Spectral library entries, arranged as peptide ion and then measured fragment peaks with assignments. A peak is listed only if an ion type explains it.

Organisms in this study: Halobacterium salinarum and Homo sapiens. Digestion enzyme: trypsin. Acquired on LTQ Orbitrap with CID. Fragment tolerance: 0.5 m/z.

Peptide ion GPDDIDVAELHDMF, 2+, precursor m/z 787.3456
BEGIN PEAKS
(385.1 107) b4;
(480.1 66) b5-H2O;
(498.2 220) b5;
(532.1 76) y4-NH3;
(549.1 248) y4;
(595.1 114) b6-H2O;
(613.2 263) b6;
(639.1 256) b12++;
(662.2 289) y5;
(694.1 170) b7-H2O;
(704.6 999) b13++;
(712.2 478) b7;
(713.2 69) b7 isotope;
(765.2 126) b8-H2O;
(773.3 79) y6-H2O;
(862.3 886) y7;
(863.3 89) y7 isotope;
(894.2 107) b9-H2O;
(912.2 264) b9;
(961.3 376) y8;
(1007.3 68) b10-H2O;
(1025.2 170) b10;
(1076.3 748) y9;
(1077.3 92) y9 isotope;
(1162.4 283) b11;
(1189.4 150) y10;
(1277.4 219) b12;
(1408.6 85) b13
END PEAKS
ID confidence: very strong, 99%

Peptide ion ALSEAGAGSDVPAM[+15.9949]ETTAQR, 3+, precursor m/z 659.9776
BEGIN PEAKS
(303.1 31) y2;
(374.2 99) y3;
(472.1 55) b5;
(475.2 109) y4;
(510.7 999) y9++;
(560.2 119) y10++;
(576.3 71) y5;
(600.1 146) b7;
(601.1 45) b7 isotope;
(617.7 60) y11++;
(639.2 72) b8-H2O;
(680.8 101) y13-H2O++;
(689.7 197) y13++;
(705.2 64) y6;
(726.2 31) b9-H2O;
(754.0 190) y15++;
(793.7 135) b17-H2O++;
(802.8 37) b17++;
(859.1 95) b10;
(860.2 39) b10 isotope;
(897.5 84) y18++;
(923.2 40) y8;
(940.3 150) b11-H2O;
(941.3 34) b11-H2O isotope;
(958.2 495) b11;
(1020.4 163) y9
END PEAKS
ID confidence: very strong, 99%

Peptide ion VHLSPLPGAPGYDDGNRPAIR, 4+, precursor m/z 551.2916
BEGIN PEAKS
(324.1 31) b6++;
(401.2 35) b8++;
(436.7 431) b9++;
(437.3 57) b4;
(444.3 510) y12+++;
(485.3 23) b10++;
(519.3 760) y15+++;
(534.2 26) b5;
(617.3 42) y11++;
(647.3 207) b6;
(648.3 48) b6 isotope;
(665.8 999) y12++;
(778.4 193) y15++;
(854.4 37) b9-H2O;
(872.3 136) b9;
(873.4 29) b9 isotope
END PEAKS
ID confidence: very strong, 99%